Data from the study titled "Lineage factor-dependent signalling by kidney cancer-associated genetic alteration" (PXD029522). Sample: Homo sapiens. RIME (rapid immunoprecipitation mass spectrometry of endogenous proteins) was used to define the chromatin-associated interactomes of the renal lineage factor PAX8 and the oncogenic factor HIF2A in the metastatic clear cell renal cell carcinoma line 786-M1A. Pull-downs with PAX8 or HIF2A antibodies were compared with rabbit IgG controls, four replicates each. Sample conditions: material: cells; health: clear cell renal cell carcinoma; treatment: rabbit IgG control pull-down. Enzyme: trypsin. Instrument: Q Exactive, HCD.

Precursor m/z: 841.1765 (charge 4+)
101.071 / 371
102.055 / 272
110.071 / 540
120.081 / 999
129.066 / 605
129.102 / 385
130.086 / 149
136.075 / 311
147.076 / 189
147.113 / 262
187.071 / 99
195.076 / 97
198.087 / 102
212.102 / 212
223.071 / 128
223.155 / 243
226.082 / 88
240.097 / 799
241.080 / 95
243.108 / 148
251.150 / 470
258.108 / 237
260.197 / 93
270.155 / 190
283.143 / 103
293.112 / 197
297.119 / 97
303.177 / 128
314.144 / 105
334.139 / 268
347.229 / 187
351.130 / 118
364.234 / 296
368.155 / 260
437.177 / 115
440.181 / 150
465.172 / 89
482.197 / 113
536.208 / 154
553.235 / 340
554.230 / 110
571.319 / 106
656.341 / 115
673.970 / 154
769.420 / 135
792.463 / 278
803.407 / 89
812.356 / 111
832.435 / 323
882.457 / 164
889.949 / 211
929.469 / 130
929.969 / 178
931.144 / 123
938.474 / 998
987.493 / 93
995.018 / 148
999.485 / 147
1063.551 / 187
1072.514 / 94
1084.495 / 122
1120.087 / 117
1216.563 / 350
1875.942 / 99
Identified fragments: 147.113 (y1), 260.197 (y2), 347.229 (y3), 792.463 (y7), 832.435 (y14++), 889.949 (y15++), 1875.942 (y16), 938.474 (y16++), 995.018 (y17++), 1063.551 (y18++), 1120.087 (y19++), 931.144 (y23+++), 258.108 (b2), 129.102 (y1-H2O), 130.086 (y1-NH3), 929.469 (y16-H2O++), 929.969 (y16-NH3++), 240.097 (b2-H2O), 241.080 (b2-NH3), 368.155 (b3-H2O), 482.197 (b4-H2O), 553.235 (b5-H2O), 102.055 (a1), 223.155 (internal-LH-CO), 243.108 (internal-QN), 251.150 (internal-LH), 293.112 (internal-YE), 314.144 (internal-QNA), 364.234 (internal-ILH), 440.181 (internal-FYE), 101.071 (immonium Q), 110.071 (immonium H), 120.081 (immonium F), 136.075 (immonium Y)
Best hit: EQQNAFYEILHLPN(+0.98)LTEEQRN(+0.98)GFIQSLK
Certainty: 85%
Could also be: none found
Monoisotopic mass: 3360.6626 Da | Precursor error: +4.2 ppm | Matched intensity: 68% | Protein match: Immunoglobulin G-binding protein A (spa, P38507) | Protein positions: 277-304 | Species: Staphylococcus aureus | Observed mass: 3360.677 Da | Residues the ladder does not order: E1-Q2, Q3-A5, F6-I9, L15-N21, G22-Q25